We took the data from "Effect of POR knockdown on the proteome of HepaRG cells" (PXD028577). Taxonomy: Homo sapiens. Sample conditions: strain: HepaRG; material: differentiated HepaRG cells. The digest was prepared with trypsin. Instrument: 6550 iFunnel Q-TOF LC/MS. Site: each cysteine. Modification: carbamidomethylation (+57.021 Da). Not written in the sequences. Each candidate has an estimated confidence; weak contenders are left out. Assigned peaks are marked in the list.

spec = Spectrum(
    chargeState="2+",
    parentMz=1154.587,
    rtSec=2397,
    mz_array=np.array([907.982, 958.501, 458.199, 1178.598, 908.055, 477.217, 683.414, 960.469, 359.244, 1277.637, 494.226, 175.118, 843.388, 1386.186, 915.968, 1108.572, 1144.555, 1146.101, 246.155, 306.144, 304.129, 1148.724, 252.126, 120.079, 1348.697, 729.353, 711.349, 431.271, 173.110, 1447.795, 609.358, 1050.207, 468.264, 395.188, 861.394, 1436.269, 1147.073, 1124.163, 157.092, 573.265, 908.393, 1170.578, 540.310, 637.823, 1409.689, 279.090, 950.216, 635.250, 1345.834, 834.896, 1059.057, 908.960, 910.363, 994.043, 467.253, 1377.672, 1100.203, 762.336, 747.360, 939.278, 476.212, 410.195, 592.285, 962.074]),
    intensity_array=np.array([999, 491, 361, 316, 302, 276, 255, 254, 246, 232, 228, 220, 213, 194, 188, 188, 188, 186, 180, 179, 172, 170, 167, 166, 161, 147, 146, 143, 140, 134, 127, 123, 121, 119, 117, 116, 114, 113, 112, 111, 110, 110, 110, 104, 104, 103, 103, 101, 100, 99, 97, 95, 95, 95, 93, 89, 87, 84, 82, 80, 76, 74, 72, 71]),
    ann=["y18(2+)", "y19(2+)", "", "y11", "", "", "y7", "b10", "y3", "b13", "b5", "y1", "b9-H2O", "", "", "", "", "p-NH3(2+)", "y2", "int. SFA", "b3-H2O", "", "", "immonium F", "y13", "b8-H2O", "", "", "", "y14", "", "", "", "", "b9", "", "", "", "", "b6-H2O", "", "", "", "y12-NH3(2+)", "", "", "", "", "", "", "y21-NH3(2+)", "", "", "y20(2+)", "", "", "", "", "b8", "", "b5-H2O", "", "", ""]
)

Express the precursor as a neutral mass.
It comes to 2307.159 Da, via (m/z − 1.00728) × 2.

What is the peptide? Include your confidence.
SSFATPGVNVGLFCSTPGVALAR
Conf.: 0.99

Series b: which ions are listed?
b5, b8, b9, b10 and b13.

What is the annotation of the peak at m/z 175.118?
That's y1 at m/z 175.118, in other words the last residue (R), charge 1+.

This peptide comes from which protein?
Enoyl-CoA hydratase domain-containing protein 3, mitochondrial (ECHDC3, Q96DC8), residues 170 to 192.

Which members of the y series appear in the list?
y1, y2, y3, y7, y11, y13, y14, y18, y19 and y20.